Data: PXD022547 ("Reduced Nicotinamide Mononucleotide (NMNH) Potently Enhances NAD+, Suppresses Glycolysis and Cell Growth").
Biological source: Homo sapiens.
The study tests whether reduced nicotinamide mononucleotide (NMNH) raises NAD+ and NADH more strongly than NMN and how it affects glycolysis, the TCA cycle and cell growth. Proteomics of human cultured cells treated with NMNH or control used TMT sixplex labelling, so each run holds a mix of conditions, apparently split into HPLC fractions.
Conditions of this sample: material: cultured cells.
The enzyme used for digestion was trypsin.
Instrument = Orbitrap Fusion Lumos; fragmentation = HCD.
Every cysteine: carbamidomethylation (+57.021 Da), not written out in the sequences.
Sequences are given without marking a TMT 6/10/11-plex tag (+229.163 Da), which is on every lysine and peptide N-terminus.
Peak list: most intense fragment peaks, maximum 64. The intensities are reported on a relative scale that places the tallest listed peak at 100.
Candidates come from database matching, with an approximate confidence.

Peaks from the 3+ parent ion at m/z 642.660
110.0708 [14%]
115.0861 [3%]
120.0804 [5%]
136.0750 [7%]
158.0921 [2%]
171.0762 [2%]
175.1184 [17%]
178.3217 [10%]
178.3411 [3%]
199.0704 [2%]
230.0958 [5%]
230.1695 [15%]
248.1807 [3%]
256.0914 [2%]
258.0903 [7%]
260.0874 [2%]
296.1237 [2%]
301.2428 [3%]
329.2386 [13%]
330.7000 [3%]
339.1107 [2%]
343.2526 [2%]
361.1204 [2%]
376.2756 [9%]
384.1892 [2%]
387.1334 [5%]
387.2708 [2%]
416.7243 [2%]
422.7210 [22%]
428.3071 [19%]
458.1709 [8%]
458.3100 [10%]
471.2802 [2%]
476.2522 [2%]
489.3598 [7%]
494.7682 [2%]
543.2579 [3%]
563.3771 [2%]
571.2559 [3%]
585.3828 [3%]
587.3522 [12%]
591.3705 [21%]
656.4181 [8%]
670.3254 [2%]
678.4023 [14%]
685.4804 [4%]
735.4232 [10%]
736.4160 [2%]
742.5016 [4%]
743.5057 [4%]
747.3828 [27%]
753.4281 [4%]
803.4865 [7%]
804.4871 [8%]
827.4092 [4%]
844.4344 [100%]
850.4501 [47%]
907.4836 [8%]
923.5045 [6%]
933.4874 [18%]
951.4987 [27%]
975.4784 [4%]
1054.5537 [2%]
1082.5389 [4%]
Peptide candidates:
1) VVYSGDTMPCEALVR (very strong, 99%)
PTMs: only the fixed ones
Chemical formula: C80[13C]4H137N20[15N]O26S2
Calculated monoisotopic mass: 1924.9590 Da
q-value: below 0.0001
Protein match: Zinc phosphodiesterase ELAC protein 2 (ELAC2, Q9BQ52)
Location: 661-675
Organism: Homo sapiens
Residues whose order the peaks leave open: L13-V14
Peak identities:
136.0750 → immonium Y
158.0921 → y1-NH3
175.1184 → y1
230.0958 → internal PC-CO
230.1695 → intact tag
258.0903 → internal PC
260.0874 → internal SGD
301.2428 → a1
329.2386 → b1
361.1204 → internal CEA
387.1334 → internal PCE
387.2708 → y3
422.7210 → y7²⁺
428.3071 → b2
458.1709 → internal PCEA
458.3100 → y4
563.3771 → a3
571.2559 → internal PCEAL
587.3522 → y5
591.3705 → b3
670.3254 → internal PCEALV
678.4023 → b4
735.4232 → b5
747.3828 → y6
827.4092 → y7-NH3
844.4344 → y7
850.4501 → b6
923.5045 → a7
933.4874 → b7-H2O
951.4987 → b7
975.4784 → y8
1082.5389 → b8
Likely co-fragmented peptide: LLEAFHNQGPVIK, charge 3, m/z 642.05; its peaks: y1 376.2756, y2 489.3598, b3 585.3828, b4 656.4181, y4 685.4804, y5 742.5016, b5 803.4865